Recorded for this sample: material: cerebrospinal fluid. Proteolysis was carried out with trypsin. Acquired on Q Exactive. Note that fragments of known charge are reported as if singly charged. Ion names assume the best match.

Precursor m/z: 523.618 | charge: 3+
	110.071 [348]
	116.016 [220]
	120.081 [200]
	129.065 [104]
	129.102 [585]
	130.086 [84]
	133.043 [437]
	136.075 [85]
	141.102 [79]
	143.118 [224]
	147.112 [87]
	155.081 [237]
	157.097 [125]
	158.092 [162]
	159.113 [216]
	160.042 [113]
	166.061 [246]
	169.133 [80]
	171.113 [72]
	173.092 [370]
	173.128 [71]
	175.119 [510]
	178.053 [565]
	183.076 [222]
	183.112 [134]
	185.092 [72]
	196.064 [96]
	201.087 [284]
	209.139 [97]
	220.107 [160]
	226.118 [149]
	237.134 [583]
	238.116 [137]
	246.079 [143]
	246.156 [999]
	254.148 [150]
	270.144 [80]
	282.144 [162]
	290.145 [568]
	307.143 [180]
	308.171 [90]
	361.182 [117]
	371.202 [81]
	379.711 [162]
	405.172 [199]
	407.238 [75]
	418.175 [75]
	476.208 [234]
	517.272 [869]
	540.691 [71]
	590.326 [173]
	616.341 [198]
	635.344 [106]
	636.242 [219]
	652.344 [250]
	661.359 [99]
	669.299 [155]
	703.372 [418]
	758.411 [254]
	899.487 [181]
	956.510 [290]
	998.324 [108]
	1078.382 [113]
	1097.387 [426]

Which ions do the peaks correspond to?
* 175.12 = y1 +R
* 246.16 = y2 +A
* 361.18 = y3 +D
* 517.27 = y5 +GV
* 616.34 = y6 +V
* 703.37 = y7 +S
* 899.49 = y9 +PV
* 956.51 = y10 +G
* 635.34 = y13^2+ +ANK
* 201.09 = b2 +EA
* 158.09 = y1-17
* 183.08 = b2-18
* 282.14 = b3-18
* 652.34 = b7-18
* 173.09 = a2
* 254.15 = GPV internal
* 371.20 = ANKG internal

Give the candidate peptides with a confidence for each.
EAVANKGPVSVGVDAR
Conf.: high

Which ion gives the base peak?
m/z: 246.156 | Ion: y2 | Description: the last 2 residues (AR), charge 1+

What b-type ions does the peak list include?
b2.

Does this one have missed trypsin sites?
1, on the C-terminal side of K6.